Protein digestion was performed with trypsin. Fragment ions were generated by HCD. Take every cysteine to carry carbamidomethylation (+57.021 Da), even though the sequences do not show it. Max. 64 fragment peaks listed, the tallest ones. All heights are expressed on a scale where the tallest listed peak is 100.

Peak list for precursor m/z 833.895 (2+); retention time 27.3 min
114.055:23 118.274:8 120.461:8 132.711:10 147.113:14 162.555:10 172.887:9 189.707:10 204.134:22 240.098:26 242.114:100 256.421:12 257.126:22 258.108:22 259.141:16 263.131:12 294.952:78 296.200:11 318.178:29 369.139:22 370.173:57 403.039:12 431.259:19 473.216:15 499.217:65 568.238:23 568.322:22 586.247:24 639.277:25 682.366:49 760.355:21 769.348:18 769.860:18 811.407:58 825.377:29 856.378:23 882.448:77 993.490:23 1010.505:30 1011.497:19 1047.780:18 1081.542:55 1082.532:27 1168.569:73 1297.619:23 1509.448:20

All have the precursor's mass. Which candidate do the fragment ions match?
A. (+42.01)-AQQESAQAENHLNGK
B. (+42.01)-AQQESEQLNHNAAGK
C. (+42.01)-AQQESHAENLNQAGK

A - (+42.01)-AQQESAQAENHLNGK.

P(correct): 99%
Fragment ions:
114.055	b1
147.113	y1
204.134	y2
240.098	internal QE-H2O
242.114	b2
257.126	internal QQ
258.108	internal QE
318.178	y3
370.173	b3
431.259	y4
499.217	b4
568.238	b5-H2O
568.322	y5
586.247	b5
639.277	b6-H2O
682.366	y6
811.407	y7
825.377	precursor-NH3²⁺
856.378	b8
882.448	y8
1010.505	y9
1081.542	y10
1168.569	y11
1297.619	y12